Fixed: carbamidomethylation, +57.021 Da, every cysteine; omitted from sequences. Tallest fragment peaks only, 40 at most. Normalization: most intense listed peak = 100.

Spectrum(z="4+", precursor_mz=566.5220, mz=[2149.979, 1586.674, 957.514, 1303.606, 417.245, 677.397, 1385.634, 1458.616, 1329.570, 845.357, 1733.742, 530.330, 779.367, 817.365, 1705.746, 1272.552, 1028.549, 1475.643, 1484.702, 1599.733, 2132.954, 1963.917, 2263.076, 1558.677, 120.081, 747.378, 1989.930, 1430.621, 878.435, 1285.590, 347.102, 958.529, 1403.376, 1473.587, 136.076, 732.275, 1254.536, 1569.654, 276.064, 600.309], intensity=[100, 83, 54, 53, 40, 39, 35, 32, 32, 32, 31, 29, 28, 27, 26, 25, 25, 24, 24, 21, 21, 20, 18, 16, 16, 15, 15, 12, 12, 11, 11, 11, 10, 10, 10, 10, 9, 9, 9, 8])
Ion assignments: nothing assigned
Top candidate: none found

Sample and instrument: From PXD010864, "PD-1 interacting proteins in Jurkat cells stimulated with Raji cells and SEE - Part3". The sample under study is from Homo sapiens. Recorded for this sample: strain: Jurkat T cells with Raji B cells; material: cell lysate; extract: Strep-Tactin affinity purification of PD-1 complexes. The proteins were cleaved with trypsin. Run on Orbitrap Fusion Lumos. Multiply charged fragments may be listed at their singly charged m/z, since the data were charge-deconvoluted.